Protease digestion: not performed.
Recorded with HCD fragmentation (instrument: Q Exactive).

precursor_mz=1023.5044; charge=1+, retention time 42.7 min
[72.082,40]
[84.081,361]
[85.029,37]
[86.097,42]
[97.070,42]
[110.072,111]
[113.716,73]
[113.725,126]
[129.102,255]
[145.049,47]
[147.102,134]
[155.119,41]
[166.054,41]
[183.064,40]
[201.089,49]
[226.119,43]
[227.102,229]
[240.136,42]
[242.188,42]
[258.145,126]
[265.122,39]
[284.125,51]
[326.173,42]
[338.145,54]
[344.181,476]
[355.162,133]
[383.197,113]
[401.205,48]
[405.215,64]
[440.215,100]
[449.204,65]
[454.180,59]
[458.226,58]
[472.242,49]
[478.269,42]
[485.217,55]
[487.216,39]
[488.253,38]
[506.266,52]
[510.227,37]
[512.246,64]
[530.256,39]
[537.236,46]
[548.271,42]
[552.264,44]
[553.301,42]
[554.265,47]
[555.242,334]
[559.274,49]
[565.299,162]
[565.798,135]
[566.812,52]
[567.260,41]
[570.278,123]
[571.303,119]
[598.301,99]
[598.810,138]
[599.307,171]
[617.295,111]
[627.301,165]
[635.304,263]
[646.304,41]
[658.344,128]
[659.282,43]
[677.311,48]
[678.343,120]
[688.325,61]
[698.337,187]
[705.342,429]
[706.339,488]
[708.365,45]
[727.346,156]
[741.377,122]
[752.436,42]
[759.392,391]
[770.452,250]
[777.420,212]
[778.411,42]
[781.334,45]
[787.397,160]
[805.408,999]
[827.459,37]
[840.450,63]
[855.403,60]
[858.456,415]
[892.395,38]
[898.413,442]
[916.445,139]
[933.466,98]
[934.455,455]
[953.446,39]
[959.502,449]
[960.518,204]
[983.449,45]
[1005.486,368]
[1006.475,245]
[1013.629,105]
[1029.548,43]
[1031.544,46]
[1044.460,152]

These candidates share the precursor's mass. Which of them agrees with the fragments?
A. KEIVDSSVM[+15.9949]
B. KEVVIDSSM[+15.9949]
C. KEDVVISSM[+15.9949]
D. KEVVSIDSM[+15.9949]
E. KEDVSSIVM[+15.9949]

Answer: E

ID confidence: 98%
Interpreted peaks: V immonium (72.082), K-NH3 immonium (84.081), L/I immonium (86.097), y1 (166.054), b2 (258.145), y2 (265.122), b4 (472.242), y5 (552.264), b5 (559.274), b6 (646.304), b7-H2O (741.377), b7 (759.392), b8-H2O (840.450), b8 (858.456), precursor-CH4SO (959.502), precursor-H2O (1005.486), precursor-NH3 (1006.475)
Another precursor seems to contribute: KEFTEAVEA (1+, m/z 1023.50): b3 (405.215), b5 (635.304), b6 (706.339), b7 (805.408), b8 (934.455)